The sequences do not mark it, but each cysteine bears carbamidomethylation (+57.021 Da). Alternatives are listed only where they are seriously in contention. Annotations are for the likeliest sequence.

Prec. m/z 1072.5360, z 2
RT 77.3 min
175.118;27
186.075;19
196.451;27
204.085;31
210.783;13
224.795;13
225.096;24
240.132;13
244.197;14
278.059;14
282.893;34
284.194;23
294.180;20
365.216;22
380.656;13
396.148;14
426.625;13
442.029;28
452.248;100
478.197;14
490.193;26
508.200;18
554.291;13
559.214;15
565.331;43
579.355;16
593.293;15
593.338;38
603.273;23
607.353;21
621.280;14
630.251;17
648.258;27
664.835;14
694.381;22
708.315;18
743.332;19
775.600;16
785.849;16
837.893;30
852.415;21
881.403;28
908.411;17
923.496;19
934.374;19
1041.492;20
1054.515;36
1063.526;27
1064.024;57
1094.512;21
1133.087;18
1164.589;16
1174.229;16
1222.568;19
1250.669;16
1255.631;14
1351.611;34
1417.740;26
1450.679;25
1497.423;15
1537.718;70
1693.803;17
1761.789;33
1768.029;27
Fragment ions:
175.118,y1
593.338,y5
852.415,y8
1094.512,y10
1222.568,y11
1351.611,y12
1450.679,y13
1537.718,y14
837.893,y15(2+)
1761.789,y16
881.403,y16(2+)
284.194,b3
607.353,b6
694.381,b7
1164.589,b11
1693.803,b17
603.273,y11-NH3(2+)
579.355,a6
1063.526,p-H2O(2+)
1064.024,p-NH3(2+)
Best hit: LGLVSHSVEQNQSGDAAYLR (99%)
Calculated mass: 2143.0658 Da
Mass error: -3.9 ppm
Share of listed intensity explained: 38%
Bond coverage: 13 of 19
Observed mass: 2143.057 Da
Order not fixed by the main ion series: L1-L3, S13-D15, Y18-L19

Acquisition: In terms of species, the sample is from Sparus aurata. Experimental condition: material: skin mucus; treatment: hypoxia. Proteolysis was carried out with trypsin. The experiment used Q Exactive as its mass spectrometer.